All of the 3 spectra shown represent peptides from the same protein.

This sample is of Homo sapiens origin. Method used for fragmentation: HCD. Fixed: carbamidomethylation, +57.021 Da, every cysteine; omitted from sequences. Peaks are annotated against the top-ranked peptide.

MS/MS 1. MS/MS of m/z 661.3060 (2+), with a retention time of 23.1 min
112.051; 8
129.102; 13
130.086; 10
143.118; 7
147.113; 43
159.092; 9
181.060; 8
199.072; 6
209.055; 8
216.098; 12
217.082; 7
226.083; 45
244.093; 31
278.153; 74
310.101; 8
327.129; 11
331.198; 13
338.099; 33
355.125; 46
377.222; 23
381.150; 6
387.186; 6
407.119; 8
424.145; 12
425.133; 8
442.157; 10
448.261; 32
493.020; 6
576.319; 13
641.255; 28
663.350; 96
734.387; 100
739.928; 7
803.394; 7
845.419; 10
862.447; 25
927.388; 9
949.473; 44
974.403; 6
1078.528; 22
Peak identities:
129.102 → y1-H2O
130.086 → y1-NH3
147.113 → y1
199.072 → int ES-H2O
216.098 → a2
217.082 → int ES
226.083 → b2-H2O
244.093 → b2
278.153 → y2
355.125 → b3-H2O
377.222 → y3
442.157 → b4-H2O
448.261 → y4
576.319 → y5
641.255 → b6-H2O
663.350 → y6
734.387 → y7
845.419 → y8-NH3
862.447 → y8
927.388 → b9-H2O
949.473 → y9
1078.528 → y10
Putative peptide: ENESQASQAVMK [confident, 99%]

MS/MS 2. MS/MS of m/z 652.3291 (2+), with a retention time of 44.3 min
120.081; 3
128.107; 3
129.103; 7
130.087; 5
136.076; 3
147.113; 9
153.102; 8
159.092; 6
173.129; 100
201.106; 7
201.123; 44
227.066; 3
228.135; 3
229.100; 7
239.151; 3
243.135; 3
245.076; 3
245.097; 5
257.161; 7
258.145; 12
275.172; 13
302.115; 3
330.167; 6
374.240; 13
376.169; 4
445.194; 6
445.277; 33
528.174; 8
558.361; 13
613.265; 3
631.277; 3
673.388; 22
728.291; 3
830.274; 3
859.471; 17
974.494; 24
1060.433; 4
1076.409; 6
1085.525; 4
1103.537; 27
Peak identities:
129.103 → y1-H2O
130.087 → y1-NH3
147.113 → y1
159.092 → Imm-W
173.129 → a2
201.123 → b2
227.066 → int ED-H2O
228.135 → int VQ
243.135 → int LE
245.076 → int ED
257.161 → y2-H2O
258.145 → y2-NH3
275.172 → y2
302.115 → int DW
330.167 → b3
374.240 → y3
445.194 → b4
445.277 → y4
558.361 → y5
613.265 → b5-H2O
631.277 → b5
673.388 → y6
728.291 → b6-H2O
859.471 → y7
974.494 → y8
1085.525 → y9-H2O
1103.537 → y9
Putative peptide: SLEDWDIAVQK [confident, 99%]

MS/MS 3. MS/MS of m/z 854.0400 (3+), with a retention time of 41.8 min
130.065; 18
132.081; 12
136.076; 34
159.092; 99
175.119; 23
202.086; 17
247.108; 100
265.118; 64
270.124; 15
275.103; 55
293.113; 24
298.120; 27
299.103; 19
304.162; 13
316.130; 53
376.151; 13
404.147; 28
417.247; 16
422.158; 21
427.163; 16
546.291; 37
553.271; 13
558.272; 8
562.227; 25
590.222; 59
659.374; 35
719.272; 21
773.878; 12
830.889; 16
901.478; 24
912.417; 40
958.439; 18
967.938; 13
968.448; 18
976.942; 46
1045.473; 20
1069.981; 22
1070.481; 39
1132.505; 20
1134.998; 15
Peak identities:
136.076 → Imm-Y
159.092 → Imm-W
175.119 → y1
265.118 → a2
275.103 → b2-H2O
293.113 → b2
298.120 → int EW-H2O
304.162 → y2
316.130 → int EW
404.147 → b3-H2O
417.247 → y3
422.158 → b3
546.291 → y4
590.222 → b4-H2O
659.374 → y5
719.272 → b5-H2O
830.889 → y13²⁺
901.478 → y7
912.417 → y14²⁺
967.938 → y15-H2O²⁺
968.448 → y15-H2O²⁺ iso1
976.942 → y15²⁺
1069.981 → y16²⁺
1070.481 → y16²⁺ iso1
Putative peptide: EYEWEYDEEEEKNQLEIER [confident, 99%]

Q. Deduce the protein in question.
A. Spliceosome associated factor 3, U4/U6 recycling protein (SART3, Q15020).

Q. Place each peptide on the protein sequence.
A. EYEWEYDEEEEKNQLEIER (82-100), SLEDWDIAVQK (558-568), ENESQASQAVMK (849-860).

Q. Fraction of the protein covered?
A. 4%, that is 42 of 963 residues.